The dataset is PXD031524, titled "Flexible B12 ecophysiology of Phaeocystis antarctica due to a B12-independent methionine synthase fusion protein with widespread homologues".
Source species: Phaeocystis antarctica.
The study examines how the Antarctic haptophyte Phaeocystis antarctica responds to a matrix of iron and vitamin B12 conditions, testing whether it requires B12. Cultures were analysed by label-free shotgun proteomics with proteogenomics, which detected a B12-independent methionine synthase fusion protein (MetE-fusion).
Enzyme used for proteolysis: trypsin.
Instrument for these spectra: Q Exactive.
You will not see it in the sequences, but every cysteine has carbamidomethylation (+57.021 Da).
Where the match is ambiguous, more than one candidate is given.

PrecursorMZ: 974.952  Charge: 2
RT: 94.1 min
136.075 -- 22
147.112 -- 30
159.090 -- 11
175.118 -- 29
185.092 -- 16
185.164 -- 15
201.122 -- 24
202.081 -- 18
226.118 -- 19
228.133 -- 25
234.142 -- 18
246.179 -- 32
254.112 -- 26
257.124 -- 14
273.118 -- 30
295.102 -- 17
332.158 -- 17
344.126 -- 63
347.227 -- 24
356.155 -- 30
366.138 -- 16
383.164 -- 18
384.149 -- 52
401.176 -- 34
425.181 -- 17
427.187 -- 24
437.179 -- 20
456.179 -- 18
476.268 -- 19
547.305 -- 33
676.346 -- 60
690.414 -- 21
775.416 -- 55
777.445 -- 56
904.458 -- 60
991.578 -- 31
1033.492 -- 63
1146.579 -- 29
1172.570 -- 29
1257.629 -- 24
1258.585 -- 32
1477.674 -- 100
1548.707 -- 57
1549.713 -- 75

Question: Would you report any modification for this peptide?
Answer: The answer is no.

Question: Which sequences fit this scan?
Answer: GASNAASDELEEVEAELSK - 99%

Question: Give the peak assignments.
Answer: 147.112 [y1], 234.142 [y2], 347.227 [y3], 476.268 [y4], 547.305 [y5], 676.346 [y6], 775.416 [y7], 904.458 [y8], 1033.492 [y9], 1146.579 [y10], 1477.674 [y13], 1548.707 [y14], 401.176 [b5], 1257.629 [y11-H2O], 1258.585 [y11-NH3], 383.164 [b5-H2O], 384.149 [b5-NH3], 201.122 [LS internal], 202.081 [SN internal], 257.124 [NAA internal], 273.118 [ASN internal], 1549.713 [y14+i]

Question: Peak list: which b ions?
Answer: b5.